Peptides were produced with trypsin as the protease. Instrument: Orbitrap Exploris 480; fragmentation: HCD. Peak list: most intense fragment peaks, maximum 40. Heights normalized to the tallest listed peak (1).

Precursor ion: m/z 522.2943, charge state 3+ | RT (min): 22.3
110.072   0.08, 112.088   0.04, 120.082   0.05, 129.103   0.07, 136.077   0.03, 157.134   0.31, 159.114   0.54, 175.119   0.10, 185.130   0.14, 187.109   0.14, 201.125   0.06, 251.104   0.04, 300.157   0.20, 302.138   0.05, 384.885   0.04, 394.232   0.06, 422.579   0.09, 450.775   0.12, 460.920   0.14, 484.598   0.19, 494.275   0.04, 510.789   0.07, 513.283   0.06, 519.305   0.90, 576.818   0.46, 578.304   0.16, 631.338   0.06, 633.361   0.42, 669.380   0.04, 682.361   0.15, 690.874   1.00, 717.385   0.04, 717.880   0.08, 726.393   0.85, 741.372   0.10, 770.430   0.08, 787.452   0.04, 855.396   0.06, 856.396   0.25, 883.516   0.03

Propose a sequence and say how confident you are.
LADIDHLTGLANRR
Match probability: 99%

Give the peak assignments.
| m/z | ion |
|---|---|
| 110.072 | immonium H |
| 112.088 | immonium R-NH3 |
| 157.134 | a2 |
| 175.119 | y1 |
| 185.130 | b2 |
| 300.157 | b3 |
| 394.232 | y7^2+ |
| 422.579 | y11^3+ |
| 450.775 | y8^2+ |
| 460.920 | y12^3+ |
| 484.598 | y13^3+ |
| 510.789 | y9-NH3^2+ |
| 519.305 | y9^2+ |
| 576.818 | y10^2+ |
| 633.361 | y11^2+ |
| 669.380 | y6-NH3 |
| 682.361 | y12-NH3^2+ |
| 690.874 | y12^2+ |
| 717.385 | y13-H2O^2+ |
| 717.880 | y13-NH3^2+ |
| 726.393 | y13^2+ |
| 770.430 | y7-NH3 |
| 787.452 | y7 |
| 883.516 | y8-NH3 |